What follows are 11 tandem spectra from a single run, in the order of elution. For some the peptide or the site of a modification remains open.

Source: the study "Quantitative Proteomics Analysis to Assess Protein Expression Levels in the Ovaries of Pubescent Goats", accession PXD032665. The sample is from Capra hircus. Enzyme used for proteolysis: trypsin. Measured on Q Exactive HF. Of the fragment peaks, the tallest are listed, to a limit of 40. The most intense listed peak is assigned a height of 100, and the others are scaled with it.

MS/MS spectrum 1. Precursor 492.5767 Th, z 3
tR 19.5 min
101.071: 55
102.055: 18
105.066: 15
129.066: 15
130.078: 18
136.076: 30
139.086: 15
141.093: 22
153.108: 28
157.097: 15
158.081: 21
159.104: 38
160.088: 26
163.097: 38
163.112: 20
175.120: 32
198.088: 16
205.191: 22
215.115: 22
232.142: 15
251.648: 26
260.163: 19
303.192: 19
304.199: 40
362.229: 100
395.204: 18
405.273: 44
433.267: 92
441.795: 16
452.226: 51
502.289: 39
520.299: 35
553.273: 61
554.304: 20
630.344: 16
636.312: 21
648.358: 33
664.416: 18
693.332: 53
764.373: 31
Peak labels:
362.229 b1
433.267 b2
553.273 y5
101.071 imm. Q
693.332 y7-CH4SO
452.226 y4
405.273 a2
502.289 b3-H2O
520.299 b3
648.358 b4
175.120 y1
764.373 y8-CH4SO
136.076 imm. Y
215.115 y2-NH3
636.312 y6-CH4SO
395.204 y3
630.344 b4-H2O
232.142 y2
129.066 int AG
Hits:
1. [iTRAQ8plex]-GASQAGM[Oxidation]TGYGR (confidence 99%)
Theoretical neutral mass: 1474.7141 Da | Bonds covered: 9 of 11 | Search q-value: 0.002 | Order taken from the database: A5-M7

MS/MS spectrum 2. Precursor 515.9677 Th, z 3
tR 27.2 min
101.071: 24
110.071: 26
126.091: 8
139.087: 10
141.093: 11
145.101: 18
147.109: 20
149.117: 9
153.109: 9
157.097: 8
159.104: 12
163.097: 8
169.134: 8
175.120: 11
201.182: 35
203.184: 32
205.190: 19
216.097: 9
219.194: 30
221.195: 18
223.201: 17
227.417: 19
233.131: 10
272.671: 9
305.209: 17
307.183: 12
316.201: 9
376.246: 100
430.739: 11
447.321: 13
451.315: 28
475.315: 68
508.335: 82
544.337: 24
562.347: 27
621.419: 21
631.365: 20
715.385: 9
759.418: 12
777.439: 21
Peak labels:
376.246 b1
508.335 y2
475.315 b2
451.315 y1
562.347 b3
101.071 imm. Q
544.337 b3-H2O
777.439 b5
621.419 y3
631.365 b4-H2O
305.209 intact tag
447.321 a2
759.418 b5-H2O
216.097 int SQ
Hits:
1. [iTRAQ8plex]-AVSSQM[Oxidation]IGK[iTRAQ8plex] as its M+1 isotope (confidence 99%)
Theoretical neutral mass: 1543.8853 Da | Bonds covered: 7 of 8 | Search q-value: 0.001 | Taxon: Capra hircus | Order taken from the database: S4-Q5

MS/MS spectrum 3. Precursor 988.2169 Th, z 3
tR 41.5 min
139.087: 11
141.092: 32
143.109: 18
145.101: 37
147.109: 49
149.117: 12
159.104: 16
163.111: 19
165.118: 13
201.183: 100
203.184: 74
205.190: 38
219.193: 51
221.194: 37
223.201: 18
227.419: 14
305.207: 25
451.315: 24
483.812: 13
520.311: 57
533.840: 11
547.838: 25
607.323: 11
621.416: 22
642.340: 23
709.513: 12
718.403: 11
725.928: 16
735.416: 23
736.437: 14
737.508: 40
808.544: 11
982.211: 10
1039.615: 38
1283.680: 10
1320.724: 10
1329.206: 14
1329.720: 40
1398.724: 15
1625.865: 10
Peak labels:
520.311 y6++
737.508 b1
1039.615 y6
547.838 b5++
451.315 y1
642.340 y8++
621.416 y3
725.928 b8++
1398.724 y9
736.437 y4
483.812 b4++
709.513 a1
808.544 b2
1625.865 y11
1283.680 y8
982.211 parent-NH3+++
Hits:
1. [iTRAQ8plex]-K[iTRAQ8plex]AGTQIENIDEDFRDGLK[iTRAQ8plex] as its M+1 isotope (confidence 99%)
Theoretical neutral mass: 2960.6335 Da | Bonds covered: 12 of 17 | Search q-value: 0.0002 | Order taken from the database: G3-T4, I6-E7, E11-D12, F13-R14, G16-L17

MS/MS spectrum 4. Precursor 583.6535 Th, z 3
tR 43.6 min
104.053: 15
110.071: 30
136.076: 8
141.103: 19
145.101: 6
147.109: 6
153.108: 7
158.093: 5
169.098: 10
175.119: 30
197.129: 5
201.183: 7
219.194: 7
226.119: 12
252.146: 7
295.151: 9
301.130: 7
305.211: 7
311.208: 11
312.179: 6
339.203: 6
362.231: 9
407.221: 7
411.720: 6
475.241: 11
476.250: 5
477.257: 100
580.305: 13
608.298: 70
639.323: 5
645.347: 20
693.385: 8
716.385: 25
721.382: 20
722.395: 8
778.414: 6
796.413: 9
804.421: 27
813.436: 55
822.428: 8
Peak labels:
477.257 b2
608.298 b3
813.436 y7
175.119 y1
110.071 imm. H
804.421 b5-H2O
716.385 y6
645.347 y5
721.382 b4
141.103 int PA-CO
104.053 imm. M
580.305 a3
226.119 int PAG
475.241 y3
169.098 int PA
362.231 b1
295.151 y2-NH3
796.413 y7-NH3
693.385 a4
136.076 imm. Y
822.428 b5
407.221 y7++
301.130 int YH
305.211 intact tag
312.179 y2
778.414 b12-H2O++
339.203 int LPAG
158.093 y1-NH3
639.323 int PAGIYH
Hits:
1. [iTRAQ8plex]-GDMITLPAGIYHR as its M+1 isotope (confidence 99%)
Theoretical neutral mass: 1746.9394 Da | Bonds covered: 11 of 12 | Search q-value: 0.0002 | Taxon: Capra hircus | Order taken from the database: G9-I10

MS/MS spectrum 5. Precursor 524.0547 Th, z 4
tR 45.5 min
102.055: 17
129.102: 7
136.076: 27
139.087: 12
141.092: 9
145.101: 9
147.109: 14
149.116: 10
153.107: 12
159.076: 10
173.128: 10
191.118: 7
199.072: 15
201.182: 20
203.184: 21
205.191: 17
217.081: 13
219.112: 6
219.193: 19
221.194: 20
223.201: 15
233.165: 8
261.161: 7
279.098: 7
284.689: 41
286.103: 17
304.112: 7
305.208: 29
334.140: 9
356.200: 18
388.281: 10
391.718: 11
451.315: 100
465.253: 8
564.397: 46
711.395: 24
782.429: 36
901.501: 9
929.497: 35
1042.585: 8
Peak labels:
451.315 y1
564.397 y2
782.429 b4
929.497 b5
136.076 imm. Y
711.395 b3
356.200 b3++
102.055 imm. E
286.103 int SES-H2O
199.072 int SE-H2O
217.081 int SE
391.718 b4++
159.076 int AS
334.140 int DAF
901.501 a5
465.253 b5++
1042.585 b6
279.098 int YD
191.118 int AF-CO
304.112 int SES
219.112 int AF
Hits:
1. K[iTRAQ8plex]YDAFLASESLIK[iTRAQ8plex] (confidence 80%)
2. [iTRAQ8plex]-KYDAFLASESLIK[iTRAQ8plex] (confidence 10%)
Localization is not certain.

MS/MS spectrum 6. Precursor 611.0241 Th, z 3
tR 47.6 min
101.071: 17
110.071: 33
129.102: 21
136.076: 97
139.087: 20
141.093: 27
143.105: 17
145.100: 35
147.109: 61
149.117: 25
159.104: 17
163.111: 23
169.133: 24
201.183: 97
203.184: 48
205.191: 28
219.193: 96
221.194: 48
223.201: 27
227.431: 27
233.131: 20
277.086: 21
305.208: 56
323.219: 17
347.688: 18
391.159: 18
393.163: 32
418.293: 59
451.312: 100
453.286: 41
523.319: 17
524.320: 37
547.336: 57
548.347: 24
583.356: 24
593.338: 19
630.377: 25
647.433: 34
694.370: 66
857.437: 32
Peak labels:
451.312 y1
136.076 imm. Y
694.370 b3
418.293 b1
547.336 b2
305.208 intact tag
647.433 y3
857.437 b4
Hits:
1. [iTRAQ8plex]-LEM[Oxidation]YVLNPVK[iTRAQ8plex] as its M+1 isotope (confidence 95%)
2. [iTRAQ8plex]-LEM[Oxidation]YVLN[Deamidated]PVK[iTRAQ8plex] (confidence 5%)
The 1 Da shift has two readings: isotope or deamidation.
Theoretical neutral mass: 1829.0582 Da | Bonds covered: 6 of 9 | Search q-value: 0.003 | Taxon: Capra hircus | Order taken from the database: V5-N7, P8-V9

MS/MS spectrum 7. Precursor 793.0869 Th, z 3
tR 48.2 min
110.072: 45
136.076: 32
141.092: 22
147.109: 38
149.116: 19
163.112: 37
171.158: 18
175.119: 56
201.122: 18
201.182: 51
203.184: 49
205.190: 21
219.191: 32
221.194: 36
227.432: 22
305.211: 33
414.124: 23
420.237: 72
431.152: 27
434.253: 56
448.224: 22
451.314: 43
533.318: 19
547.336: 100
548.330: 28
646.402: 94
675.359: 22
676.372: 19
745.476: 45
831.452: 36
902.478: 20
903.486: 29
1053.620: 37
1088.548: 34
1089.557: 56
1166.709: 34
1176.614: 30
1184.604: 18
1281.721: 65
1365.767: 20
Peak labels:
547.336 b2
646.402 b3
434.253 b1
175.119 y1
1089.557 y10 13C
745.476 b4
831.452 y7
1088.548 y10
305.211 intact tag
903.486 y8 13C
431.152 int SNND
675.359 y5
902.478 y8
1184.604 y11-NH3
Hits:
1. [iTRAQ8plex]-ELVVSNNDIGEAGVQVLC[Carbamidomethyl]R as its M+1 isotope (confidence 70%)
2. [iTRAQ8plex]-ELVVSNN[Deamidated]DIGEAGVQVLC[Carbamidomethyl]R (confidence 20%)
3. [iTRAQ8plex]-ELVVSN[Deamidated]NDIGEAGVQVLC[Carbamidomethyl]R (confidence 10%)
The 1 Da shift has two readings: isotope or deamidation.
Taxon: Capra hircus

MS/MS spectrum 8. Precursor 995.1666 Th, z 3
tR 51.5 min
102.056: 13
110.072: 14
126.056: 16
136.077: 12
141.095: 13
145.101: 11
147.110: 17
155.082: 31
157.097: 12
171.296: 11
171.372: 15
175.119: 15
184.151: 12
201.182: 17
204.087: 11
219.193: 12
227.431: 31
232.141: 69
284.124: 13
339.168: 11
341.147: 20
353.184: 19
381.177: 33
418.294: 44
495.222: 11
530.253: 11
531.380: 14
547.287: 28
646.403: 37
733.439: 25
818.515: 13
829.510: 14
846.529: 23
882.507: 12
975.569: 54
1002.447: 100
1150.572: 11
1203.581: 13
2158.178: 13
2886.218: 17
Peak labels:
1002.447 y9
232.141 y2
975.569 b6
418.294 b1
646.403 b3
381.177 int EPPG
155.082 int PG
547.287 y5
733.439 b4
846.529 b5
341.147 int PEN
175.119 y1
531.380 b2
102.056 imm. E
284.124 int PGE
530.253 y5-NH3
339.168 int PGPS
Hits:
1. [iTRAQ8plex]-LLDSLEPPGEPGPSSSIPENDTVDGR as its M+1 isotope (confidence 90%)
Theoretical neutral mass: 2981.4772 Da | Bonds covered: 10 of 25 | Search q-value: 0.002 | Taxon: Capra hircus | Order taken from the database: P7-I17, P18-D21, T22-D24

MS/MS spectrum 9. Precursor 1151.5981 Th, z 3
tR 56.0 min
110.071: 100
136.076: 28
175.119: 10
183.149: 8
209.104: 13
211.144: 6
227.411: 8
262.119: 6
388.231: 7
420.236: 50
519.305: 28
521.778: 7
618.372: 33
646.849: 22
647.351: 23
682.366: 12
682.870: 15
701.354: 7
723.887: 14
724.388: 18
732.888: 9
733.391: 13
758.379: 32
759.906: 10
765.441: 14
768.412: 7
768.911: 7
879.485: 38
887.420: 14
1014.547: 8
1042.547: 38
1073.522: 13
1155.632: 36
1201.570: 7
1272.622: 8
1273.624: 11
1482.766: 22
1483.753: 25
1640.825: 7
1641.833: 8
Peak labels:
110.071 imm. H
420.236 b1
1042.547 b6
879.485 b5
1155.632 b7
618.372 b3
758.379 y7
519.305 b2
136.076 imm. Y
647.351 b8++ 13C
1482.766 y14
646.849 b8++
724.388 b10-NH3++
682.870 b9++ 13C
765.441 b4
887.420 y8
723.887 b10-H2O++
733.391 b10++ 13C
209.104 int HA
1073.522 y10
682.366 b9++
1273.624 y12 13C
175.119 y1
759.906 b11-NH3++
732.888 b10++
183.149 int PL-CO
1641.833 y16 13C
1272.622 y12
1014.547 a6
768.911 b11++ 13C
701.354 y6
388.231 y3
1201.570 y11
1640.825 y16
768.412 b11++
211.144 int PL
262.119 int FN
Hits:
1. [iTRAQ8plex]-DVVFNYLHATAFQGTPLAQSVEGPSENVR as its M+2 isotope (confidence 98%)
Theoretical neutral mass: 3449.7522 Da | Bonds covered: 21 of 28 | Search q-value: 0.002 | Order taken from the database: F12-Q13, G14-T15, P16-L17, S20-V21, P24-E26, N27-V28

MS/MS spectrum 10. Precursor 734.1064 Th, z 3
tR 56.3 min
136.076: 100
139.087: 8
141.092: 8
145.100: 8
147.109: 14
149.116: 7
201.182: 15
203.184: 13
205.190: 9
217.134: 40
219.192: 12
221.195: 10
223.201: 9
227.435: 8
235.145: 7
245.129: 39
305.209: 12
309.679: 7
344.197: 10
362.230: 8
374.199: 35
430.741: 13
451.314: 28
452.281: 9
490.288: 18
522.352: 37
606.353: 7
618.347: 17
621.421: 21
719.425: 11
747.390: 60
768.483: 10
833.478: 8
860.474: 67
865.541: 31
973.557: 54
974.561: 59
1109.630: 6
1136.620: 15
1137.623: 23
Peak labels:
136.076 imm. Y
860.474 b5
747.390 b4
974.561 b6 13C
973.557 b6
217.134 int PF-CO
245.129 int PF
522.352 y2
865.541 y5
451.314 y1
1137.623 b7 13C
621.421 y3
490.288 b2
618.347 b3
1136.620 b7
305.209 intact tag
344.197 int VPF
768.483 y4
362.230 b1
Hits:
1. [iTRAQ8plex]-GQQELLYVVPFVAK[iTRAQ8plex] as its M+1 isotope (confidence 99%)
Theoretical neutral mass: 2198.2924 Da | Bonds covered: 12 of 13 | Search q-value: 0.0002 | Taxon: Capra hircus | Order taken from the database: none

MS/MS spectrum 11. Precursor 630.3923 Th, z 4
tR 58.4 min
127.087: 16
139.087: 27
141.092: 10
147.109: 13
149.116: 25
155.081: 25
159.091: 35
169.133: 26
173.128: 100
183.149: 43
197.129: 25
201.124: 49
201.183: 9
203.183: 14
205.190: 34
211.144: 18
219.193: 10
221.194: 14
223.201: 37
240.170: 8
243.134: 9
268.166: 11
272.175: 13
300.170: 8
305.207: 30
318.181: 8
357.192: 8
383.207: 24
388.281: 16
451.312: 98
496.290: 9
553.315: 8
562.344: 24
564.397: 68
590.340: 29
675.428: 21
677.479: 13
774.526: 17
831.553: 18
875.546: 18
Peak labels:
173.128 a2
451.312 y1
564.397 y2
201.124 b2
183.149 int PI-CO
159.091 imm. W
169.133 int PV-CO
155.081 int GP
197.129 int PV
562.344 int EK[iTRAQ8plex]
383.207 int PVW
675.428 int IEK[iTRAQ8plex]
875.546 b5
831.553 y5
211.144 int PI
774.526 y4
127.087 int GP-CO
677.479 y3
272.175 int WL-CO
496.290 int PVWL
243.134 int IE
318.181 int LGF
300.170 int WL
Hits:
1. TVIEK[iTRAQ8plex]PVWLGFLGPIIK[iTRAQ8plex] (confidence 90%)
Theoretical neutral mass: 2517.5548 Da | Bonds covered: 7 of 16 | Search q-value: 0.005 | Order taken from the database: T1-V2, I3-K5, P6-L12